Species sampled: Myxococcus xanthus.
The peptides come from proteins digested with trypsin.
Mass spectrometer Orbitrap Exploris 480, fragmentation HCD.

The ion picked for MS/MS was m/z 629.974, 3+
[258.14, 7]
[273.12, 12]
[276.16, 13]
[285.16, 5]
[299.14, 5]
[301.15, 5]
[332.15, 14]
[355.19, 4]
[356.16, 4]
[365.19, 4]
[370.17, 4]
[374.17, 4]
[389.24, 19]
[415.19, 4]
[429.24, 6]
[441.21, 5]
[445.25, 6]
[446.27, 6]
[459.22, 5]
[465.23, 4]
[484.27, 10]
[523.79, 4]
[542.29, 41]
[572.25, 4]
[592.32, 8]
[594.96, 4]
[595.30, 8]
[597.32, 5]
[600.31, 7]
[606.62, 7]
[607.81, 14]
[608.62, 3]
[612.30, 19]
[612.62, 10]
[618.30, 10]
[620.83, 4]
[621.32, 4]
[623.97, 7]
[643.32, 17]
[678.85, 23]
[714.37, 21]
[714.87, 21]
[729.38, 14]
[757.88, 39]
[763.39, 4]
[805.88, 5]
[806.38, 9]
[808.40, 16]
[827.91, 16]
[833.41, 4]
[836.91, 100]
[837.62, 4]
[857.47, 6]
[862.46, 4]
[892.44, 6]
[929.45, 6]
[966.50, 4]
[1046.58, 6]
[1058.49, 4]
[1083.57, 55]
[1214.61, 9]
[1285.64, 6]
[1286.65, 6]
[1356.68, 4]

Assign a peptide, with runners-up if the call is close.
SQGTSAAAMPEKHFQAAR (very high)

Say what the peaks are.
258.14 → internal-EK
273.12 → b_3
301.15 → internal-SAAA
356.16 → b_4-18
365.19 → y_6^2
374.17 → b_4
429.24 → y_7^2
445.25 → y_4
542.29 → y_9^2
592.32 → y_5
607.81 → y_10^2
623.97 → p-18^3
643.32 → y_11^2
678.85 → y_12^2
714.37 → y_13^2
714.87 → y_13^2 M+1
729.38 → y_6
757.88 → y_14^2
808.40 → y_15^2
827.91 → y_16-18^2
836.91 → y_16^2
857.47 → y_7
892.44 → y_17-17^2
1083.57 → y_9
1214.61 → y_10
1285.64 → y_11
1286.65 → y_11 M+1
1356.68 → y_12

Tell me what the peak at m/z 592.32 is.
At m/z 592.32 the ion is y_5, which denotes the last 5 residues (FQAAR), charge 1+.

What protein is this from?
succinate dehydrogenase (BHS09_17420, A0AAE6KSW7), residues 440 to 457; number of other genes with the same peptide: 1.